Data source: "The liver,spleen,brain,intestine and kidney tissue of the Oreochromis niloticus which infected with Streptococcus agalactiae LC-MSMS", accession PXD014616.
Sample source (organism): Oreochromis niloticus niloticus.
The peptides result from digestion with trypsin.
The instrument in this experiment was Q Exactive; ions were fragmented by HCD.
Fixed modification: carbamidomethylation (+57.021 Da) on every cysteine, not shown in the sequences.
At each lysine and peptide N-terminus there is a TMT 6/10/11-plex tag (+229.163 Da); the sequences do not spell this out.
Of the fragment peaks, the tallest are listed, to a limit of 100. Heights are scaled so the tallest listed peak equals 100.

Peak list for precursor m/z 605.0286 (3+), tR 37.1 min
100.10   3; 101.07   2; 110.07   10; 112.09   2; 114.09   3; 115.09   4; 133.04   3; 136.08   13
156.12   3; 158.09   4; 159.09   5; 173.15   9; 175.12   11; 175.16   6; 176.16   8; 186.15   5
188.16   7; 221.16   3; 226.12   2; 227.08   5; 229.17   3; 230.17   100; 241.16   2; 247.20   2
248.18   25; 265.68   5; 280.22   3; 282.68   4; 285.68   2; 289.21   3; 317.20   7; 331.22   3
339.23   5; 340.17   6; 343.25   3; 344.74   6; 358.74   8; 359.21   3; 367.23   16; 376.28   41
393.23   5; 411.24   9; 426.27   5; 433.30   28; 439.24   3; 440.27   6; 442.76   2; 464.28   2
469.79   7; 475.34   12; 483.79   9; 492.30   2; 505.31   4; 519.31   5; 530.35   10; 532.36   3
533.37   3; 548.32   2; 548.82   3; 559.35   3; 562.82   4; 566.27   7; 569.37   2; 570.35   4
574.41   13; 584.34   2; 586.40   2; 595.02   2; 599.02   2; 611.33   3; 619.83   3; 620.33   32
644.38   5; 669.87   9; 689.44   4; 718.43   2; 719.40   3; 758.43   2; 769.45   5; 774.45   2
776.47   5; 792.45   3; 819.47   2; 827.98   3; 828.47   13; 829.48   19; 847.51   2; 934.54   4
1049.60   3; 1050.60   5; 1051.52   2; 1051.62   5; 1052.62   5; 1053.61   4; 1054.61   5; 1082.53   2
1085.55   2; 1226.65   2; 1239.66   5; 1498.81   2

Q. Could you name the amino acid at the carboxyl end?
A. K, that is, lysine.

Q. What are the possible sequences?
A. KEYSASDVVK - near certain

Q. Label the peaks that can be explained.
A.
y1 376.28
y2 475.34
y3 574.41
y4 689.44
y5 776.47
y6 847.51
y7 934.54
y9 1226.65
b2^2+ 358.74
b3^2+ 440.27
b4^2+ 483.79
b5^2+ 519.31
b6^2+ 562.82
b7 1239.66
b7^2+ 620.33
b8^2+ 669.87
b9^2+ 719.40
b7-H2O^2+ 611.33
p-H2O^3+ 599.02
imm Y 136.08
tag ion 230.17